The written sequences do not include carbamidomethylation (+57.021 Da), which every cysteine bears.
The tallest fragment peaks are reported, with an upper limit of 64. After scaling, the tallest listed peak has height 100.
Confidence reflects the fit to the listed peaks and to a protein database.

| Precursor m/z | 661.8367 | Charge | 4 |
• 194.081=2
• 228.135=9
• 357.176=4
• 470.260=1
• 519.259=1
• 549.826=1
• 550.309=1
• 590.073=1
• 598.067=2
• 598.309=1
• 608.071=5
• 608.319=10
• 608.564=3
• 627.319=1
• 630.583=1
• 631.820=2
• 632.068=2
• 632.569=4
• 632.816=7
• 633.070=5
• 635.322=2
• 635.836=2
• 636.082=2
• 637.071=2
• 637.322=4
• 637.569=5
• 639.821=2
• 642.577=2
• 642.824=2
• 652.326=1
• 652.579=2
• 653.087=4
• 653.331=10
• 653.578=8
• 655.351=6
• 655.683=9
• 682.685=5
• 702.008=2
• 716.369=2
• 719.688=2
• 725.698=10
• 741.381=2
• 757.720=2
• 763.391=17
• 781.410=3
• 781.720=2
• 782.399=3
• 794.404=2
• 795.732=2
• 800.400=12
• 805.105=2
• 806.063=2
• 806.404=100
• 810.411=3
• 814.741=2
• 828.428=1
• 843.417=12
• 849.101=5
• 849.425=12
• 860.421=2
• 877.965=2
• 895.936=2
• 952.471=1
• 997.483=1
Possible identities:
#1 VQELEAALATARQEHSELTEQYK (probable, 90%)
PTMs: none | Chemical formula: C113H182N32O41 | Mass error: +1.4 ppm | Matched intensity: 53% | Cleavages seen: 10 of 22 | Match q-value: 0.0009 | Organism: Mus musculus | Precursor neutral mass: 2643.318 Da
Peaks accounted for: {"y21+++": 806.40, "y20+++": 763.39, "y19+++": 725.70, "b2": 228.14, "y22+++": 849.10, "y22++++ 2nd isotope": 637.57, "y18+++": 682.69, "b3": 357.18, "y22++++ isotope": 637.32, "y6": 781.41, "y22++++": 637.07, "y14++": 860.42, "y15++": 895.94, "b7": 741.38, "y16+++": 635.32, "b6-H2O": 652.33, "y8": 997.48, "b4": 470.26, "y16++": 952.47}

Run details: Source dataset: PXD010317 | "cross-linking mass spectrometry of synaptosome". The origin of the sample is Mus musculus. The sample: run type: fraction series; strain: C57BL/6; material: cerebellum; extract: synaptosome fraction; treatment: DSSO cross-linking; fraction: SCX fraction 17. Protein cleavage by trypsin. For these measurements the instrument was LTQ Orbitrap Elite and fragmentation was done by CID.